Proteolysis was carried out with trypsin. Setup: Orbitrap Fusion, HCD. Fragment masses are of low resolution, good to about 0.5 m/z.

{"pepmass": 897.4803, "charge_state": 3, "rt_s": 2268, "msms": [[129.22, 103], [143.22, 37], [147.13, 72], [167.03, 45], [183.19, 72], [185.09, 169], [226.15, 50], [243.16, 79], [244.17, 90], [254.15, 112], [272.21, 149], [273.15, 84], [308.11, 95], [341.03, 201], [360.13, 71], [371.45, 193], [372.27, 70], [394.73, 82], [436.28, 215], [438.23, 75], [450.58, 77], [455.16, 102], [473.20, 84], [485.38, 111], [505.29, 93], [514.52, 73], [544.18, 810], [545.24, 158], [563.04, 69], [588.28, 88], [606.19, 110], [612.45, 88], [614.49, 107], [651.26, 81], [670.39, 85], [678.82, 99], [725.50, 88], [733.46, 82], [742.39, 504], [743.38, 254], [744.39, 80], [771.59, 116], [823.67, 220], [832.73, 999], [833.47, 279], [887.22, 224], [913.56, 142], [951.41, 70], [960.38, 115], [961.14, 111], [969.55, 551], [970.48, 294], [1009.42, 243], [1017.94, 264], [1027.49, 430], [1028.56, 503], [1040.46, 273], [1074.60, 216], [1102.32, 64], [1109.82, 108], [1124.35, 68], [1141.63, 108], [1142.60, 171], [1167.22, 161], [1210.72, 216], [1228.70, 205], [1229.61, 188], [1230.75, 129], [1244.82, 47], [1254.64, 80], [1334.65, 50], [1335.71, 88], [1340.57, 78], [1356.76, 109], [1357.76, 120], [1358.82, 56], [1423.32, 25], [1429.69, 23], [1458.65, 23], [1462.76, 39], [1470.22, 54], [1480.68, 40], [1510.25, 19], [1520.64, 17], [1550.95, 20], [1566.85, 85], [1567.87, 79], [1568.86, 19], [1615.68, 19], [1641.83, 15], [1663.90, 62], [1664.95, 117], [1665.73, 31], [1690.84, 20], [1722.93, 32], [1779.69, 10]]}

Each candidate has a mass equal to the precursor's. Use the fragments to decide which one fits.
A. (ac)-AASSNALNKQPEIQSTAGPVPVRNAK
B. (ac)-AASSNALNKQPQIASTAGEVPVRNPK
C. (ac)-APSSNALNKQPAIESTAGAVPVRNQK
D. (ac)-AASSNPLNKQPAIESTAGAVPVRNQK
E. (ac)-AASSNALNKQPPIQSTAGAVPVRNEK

E, namely (ac)-AASSNALNKQPPIQSTAGAVPVRNEK. The counts of b and y ions that match are 22 for A, 21 for B, 12 for C, 16 for D and 31 for E.

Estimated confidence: 99%
Assigned peaks:
147.13 y1
742.39 y6
969.55 y9
485.38 y9++
1040.46 y10
1141.63 y11
1228.70 y12
1356.76 y13
1566.85 y15
1663.90 y16
832.73 y16++
960.38 y18++
1017.94 y19++
1074.60 y20++
1109.82 y21++
185.09 b2
272.21 b3
473.20 b5
544.18 b6
1027.49 b10
514.52 b10++
1334.65 b13
1462.76 b14
823.67 y16-H2O++
1244.82 y24-H2O++
167.03 b2-H2O
254.15 b3-H2O
341.03 b4-H2O
455.16 b5-H2O
244.17 a3
678.82 y13++ or y19+++
1142.60 b23-NH3++ or b23-H2O++
545.24 b6 isotope
970.48 y9 isotope
1229.61 y12 isotope
1567.87 y15 isotope